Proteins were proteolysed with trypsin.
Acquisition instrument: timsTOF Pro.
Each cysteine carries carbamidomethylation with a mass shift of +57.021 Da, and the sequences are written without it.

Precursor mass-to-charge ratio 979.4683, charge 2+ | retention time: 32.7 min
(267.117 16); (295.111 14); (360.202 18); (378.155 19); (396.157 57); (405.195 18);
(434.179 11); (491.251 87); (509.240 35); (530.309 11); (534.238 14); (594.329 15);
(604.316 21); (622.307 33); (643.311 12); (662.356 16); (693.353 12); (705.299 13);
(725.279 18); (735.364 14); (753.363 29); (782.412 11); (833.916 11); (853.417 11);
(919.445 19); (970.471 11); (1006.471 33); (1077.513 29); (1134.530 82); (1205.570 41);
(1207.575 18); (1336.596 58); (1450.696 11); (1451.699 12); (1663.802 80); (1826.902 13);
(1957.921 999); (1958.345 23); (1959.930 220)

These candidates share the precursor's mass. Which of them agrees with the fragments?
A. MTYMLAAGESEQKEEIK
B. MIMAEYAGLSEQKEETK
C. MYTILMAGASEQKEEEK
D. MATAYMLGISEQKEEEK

C (MYTILMAGASEQKEEEK). Per candidate, the matched b and y ions number 2 for A, 1 for B, 14 for C and 5 for D.

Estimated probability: 99%
Fragment assignments:
267.117 a2
295.111 b2
378.155 b3-H2O
396.157 b3
405.195 y3
509.240 b4
534.238 y4
604.316 b5-H2O
735.364 b6-H2O
753.363 b6
919.445 y7
970.471 prec-H2O^2
1006.471 y8
1077.513 y9
1134.530 y10
1205.570 y11
1336.596 y12
1663.802 y15
1826.902 y16
1957.921 prec